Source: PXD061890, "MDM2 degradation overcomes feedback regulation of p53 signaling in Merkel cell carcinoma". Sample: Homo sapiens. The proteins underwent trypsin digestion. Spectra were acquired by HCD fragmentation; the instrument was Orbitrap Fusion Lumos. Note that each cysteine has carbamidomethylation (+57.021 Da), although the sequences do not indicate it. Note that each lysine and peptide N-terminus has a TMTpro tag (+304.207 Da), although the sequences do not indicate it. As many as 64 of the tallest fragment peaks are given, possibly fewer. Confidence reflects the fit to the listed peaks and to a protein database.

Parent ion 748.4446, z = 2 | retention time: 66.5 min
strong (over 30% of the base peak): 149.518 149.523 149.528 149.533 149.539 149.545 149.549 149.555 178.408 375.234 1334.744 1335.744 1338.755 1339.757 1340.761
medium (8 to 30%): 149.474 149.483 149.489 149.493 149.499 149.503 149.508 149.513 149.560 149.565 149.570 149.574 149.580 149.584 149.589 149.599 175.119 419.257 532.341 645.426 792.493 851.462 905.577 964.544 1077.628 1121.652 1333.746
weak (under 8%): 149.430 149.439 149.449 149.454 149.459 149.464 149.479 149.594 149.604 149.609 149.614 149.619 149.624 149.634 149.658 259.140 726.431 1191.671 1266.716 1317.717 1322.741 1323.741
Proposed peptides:
* NILFLTDVTR, probability 99%
PTMs: only the fixed ones; Molecular formula: C62[13C]7H115N15[15N]2O19; Theoretical neutral mass: 1494.8731 Da; Precursor error: +1.1 ppm; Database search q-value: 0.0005; Source protein: Enolase-phosphatase E1 (ENOPH1, Q9UHY7); Position in protein: 206-215; Cleavage: one end was not made by the enzyme; Order not shown by the fragments: T6-D7, V8-T9
Labelled peaks: 175.119 (y1), 259.140 (y2-NH3), 375.234 (y3), 419.257 (b1), 532.341 (b2), 645.426 (b3), 792.493 (b4), 851.462 (y7), 905.577 (b5), 964.544 (y8), 1077.628 (y9), 1121.652 (b7)